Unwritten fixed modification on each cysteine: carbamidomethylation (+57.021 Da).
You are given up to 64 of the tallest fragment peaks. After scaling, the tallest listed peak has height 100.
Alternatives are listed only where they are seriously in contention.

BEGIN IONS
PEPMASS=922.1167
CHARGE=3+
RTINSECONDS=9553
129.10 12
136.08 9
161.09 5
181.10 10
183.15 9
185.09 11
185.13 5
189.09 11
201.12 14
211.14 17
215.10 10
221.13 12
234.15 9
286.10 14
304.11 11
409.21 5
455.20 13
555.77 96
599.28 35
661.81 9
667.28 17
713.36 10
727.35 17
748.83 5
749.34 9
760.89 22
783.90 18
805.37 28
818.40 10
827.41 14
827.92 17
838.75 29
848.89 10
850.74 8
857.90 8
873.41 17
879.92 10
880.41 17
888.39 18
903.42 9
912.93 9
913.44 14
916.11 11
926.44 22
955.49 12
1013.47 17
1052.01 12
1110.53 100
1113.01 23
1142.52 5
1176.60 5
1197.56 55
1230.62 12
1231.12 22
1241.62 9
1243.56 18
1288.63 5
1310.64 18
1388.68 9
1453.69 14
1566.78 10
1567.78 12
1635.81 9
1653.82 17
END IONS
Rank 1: TSDPTQDLHFTPLLSPSSSTSASSTAK picked at isotope +1 [90%]
Modified residues: none
Formula: C117H187N31O46
Explained intensity: 65%
Bonds covered: 9 of 26
Source protein: Protein TANC1 (TANC1, Q9C0D5)
Protein positions: 451-477
Organism: Homo sapiens
Measured neutral mass: 2763.328 Da (M+1 peak)
Interpreted peaks:
mz,ion
129.10,y1-H2O
161.09,a2
183.15,int PL-CO
185.09,int SP
189.09,b2
201.12,y2-NH3
211.14,int PL
286.10,b3-H2O
304.11,b3
555.77,y12++
599.28,y13++
661.81,b12-H2O++
727.35,b13++
760.89,y16++
783.90,b14++
818.40,b15-H2O++
827.41,b15++
827.92,b15++ iso1
916.11,precursor-NH3+++
926.44,y10
1013.47,y11
1110.53,y12
1142.52,b10
1197.56,y13
1230.62,y24++
1231.12,y24++ iso1
1243.56,b11
1310.64,y14
1453.69,b13
1566.78,b14
1567.78,b14 iso1
1635.81,b15-H2O
1653.82,b15

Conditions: Organism(s): Homo sapiens. The peptides result from digestion with trypsin. Fragmented by HCD.